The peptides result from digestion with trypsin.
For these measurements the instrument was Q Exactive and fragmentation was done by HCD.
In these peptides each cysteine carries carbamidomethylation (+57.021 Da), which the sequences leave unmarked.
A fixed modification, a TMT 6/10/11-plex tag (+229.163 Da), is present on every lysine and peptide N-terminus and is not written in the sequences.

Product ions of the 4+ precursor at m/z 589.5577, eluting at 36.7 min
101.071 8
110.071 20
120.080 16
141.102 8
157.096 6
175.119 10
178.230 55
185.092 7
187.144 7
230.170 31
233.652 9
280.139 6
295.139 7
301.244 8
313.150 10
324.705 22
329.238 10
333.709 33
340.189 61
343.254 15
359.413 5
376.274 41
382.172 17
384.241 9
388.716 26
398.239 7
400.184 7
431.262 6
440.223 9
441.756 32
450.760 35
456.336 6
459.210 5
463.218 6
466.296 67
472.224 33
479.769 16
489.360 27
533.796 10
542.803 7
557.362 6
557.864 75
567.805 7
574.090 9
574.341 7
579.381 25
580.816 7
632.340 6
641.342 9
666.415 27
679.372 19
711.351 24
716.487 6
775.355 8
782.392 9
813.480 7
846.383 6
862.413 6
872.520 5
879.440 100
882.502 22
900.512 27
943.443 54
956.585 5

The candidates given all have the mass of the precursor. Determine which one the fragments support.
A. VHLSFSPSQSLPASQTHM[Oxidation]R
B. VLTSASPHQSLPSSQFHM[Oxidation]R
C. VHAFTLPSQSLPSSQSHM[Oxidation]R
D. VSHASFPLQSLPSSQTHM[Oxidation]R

Answer: A
Matched b and y ion counts: 16 for A, 3 for B, 5 for C and 4 for D.

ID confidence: 99%
What each peak is:
m/z 101.071: Q immonium
m/z 110.071: H immonium
m/z 120.080: F immonium
m/z 157.096: int(SP-CO)
m/z 175.119: y1+
m/z 185.092: int(SP)
m/z 230.170: tag ion
m/z 233.652: b2++
m/z 295.139: int(PSQ-H2O)
m/z 301.244: a1+
m/z 313.150: int(PSQ)
m/z 324.705: b4-H2O++
m/z 329.238: b1+
m/z 333.709: b4++
m/z 398.239: b5-H2O++
m/z 400.184: int(SPSQ)
m/z 440.223: y8-CH4SO++
m/z 441.756: b6-H2O++
m/z 450.760: b6++
m/z 459.210: y3+
m/z 463.218: y8-H2O++
m/z 466.296: b2+
m/z 472.224: y8++
m/z 533.796: b8-H2O++
m/z 542.803: b8++
m/z 579.381: b3+
m/z 641.342: b10-H2O++
m/z 666.415: b4+
m/z 711.351: y6-CH4SO+
m/z 775.355: y6+
m/z 782.392: y7-CH4SO+
m/z 813.480: b5+
m/z 846.383: y7+
m/z 872.520: a6+
m/z 879.440: y8-CH4SO+
m/z 882.502: b6-H2O+
m/z 900.512: b6+
m/z 943.443: y8+